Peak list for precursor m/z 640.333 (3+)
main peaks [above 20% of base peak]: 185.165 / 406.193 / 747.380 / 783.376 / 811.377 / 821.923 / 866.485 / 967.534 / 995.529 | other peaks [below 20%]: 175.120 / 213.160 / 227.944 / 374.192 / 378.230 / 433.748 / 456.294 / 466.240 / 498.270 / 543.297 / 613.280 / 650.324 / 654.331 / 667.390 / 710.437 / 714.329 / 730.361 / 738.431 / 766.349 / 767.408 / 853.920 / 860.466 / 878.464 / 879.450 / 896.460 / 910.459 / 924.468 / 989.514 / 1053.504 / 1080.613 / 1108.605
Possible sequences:
1) VLSRPNAQELPTM[Oxidation]YQR, probability 99%
Molecular formula: C82H135N25O26S; Share of listed intensity explained: 83%; Backbone bonds with an ion: 12 of 15
Identified fragments:
y1 175.120
a2 185.165
b2 213.160
y6-CH4SO++ 374.192
y6++ 406.193
b8++ 433.748
b4 456.294
y3 466.240
b9++ 498.270
y4 613.280
y5-CH4SO 650.324
b6 667.390
y5 714.329
b7 738.431
y6-CH4SO 747.380
y6 811.377
y14-CH4SO++ 821.923
y14++ 853.920
y7-CH4SO 860.466
b8 866.485
y15-CH4SO++ 878.464
y15++ 910.459
y7 924.468
a9 967.534
b9 995.529
y8 1053.504
a10 1080.613
b10 1108.605

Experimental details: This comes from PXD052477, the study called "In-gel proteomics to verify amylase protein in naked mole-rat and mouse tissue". The study's record names Mus musculus and Heterocephalus glaber. The study asks how naked mole-rat hearts handle glycogen under anoxia and whether amylase protein is present in naked mole-rat and mouse organs. Heart, liver and brain homogenates from both species were separated by SDS-PAGE, and bands in the expected amylase size ranges were excised and analysed by proteomics to verify amylase. Experimental condition: extract: in-gel tryptic digest. The enzyme used for digestion was trypsin. The mass spectrometer used was Orbitrap Exploris 480, with HCD as the fragmentation method.